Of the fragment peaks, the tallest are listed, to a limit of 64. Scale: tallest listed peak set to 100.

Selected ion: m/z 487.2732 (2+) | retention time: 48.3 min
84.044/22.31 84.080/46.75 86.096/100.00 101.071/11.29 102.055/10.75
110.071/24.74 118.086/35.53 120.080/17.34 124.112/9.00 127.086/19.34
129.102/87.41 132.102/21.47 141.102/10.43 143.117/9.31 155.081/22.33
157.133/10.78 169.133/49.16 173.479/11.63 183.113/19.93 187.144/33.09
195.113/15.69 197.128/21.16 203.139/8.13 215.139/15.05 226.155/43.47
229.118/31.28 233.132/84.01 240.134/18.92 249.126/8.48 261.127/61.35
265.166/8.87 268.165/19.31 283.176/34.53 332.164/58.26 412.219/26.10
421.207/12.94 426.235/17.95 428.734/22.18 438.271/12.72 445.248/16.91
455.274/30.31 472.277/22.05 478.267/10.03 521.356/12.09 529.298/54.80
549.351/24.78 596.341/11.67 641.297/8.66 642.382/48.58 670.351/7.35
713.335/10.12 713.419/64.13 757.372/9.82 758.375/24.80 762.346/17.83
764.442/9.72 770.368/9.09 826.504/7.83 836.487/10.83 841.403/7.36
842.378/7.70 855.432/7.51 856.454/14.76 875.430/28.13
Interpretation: M[Oxidation]LALGPKEV 0.99
Elemental formula: C43H76N10O13S
Monoisotopic mass: 972.5314 Da
Precursor error: +0.5 ppm
Share of listed intensity explained: 60%
Backbone bonds with an ion: 6 of 8
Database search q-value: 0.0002
From protein: Nondiscriminating glutamyl-tRNA synthetase EARS2, mitochondrial (EARS2, Q5JPH6)
Species: Homo sapiens
Measured neutral mass: 972.532 Da
Order not fixed by the main ion series: P6-E8
What each peak is: 86.096 is imm L/I, 233.132 is a2, 713.419 is y7, 261.127 is b2, 332.164 is b3, 529.298 is y5, 642.382 is y6, 84.080 is imm K-NH3, 226.155 is int. PK, 118.086 is y1, 283.176 is int. GPK, 229.118 is y2-H2O, 455.274 is parent-CH4SO++, 412.219 is int. GPKE, 155.081 is int. GP, 84.044 is imm E-H2O, 428.734 is b8++, 472.277 is y4, 197.128 is b2-CH4SO, 127.086 is int. GP-CO, 268.165 is b3-CH4SO, 445.248 is b4, 856.454 is b8, 438.271 is b5-CH4SO, 102.055 is imm E, 478.267 is parent-H2O++, 826.504 is y8

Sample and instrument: In terms of species, the sample is from Homo sapiens. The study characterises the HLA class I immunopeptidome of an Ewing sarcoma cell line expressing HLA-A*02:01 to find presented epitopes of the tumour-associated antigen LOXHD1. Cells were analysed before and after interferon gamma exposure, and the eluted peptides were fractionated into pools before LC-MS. Recorded for this sample: run type: fraction series; strain: SK-N-MC expressing HLA-A*02:01; material: cells; health: Ewing sarcoma; treatment: interferon gamma; dose: 100 IU/mL; time: 24 h; extract: HLA class I peptides (bb7.2 immunoprecipitation); fraction: 9. Measurement was carried out with no protease digestion. MS2 spectra: HCD, acquired on Orbitrap Fusion.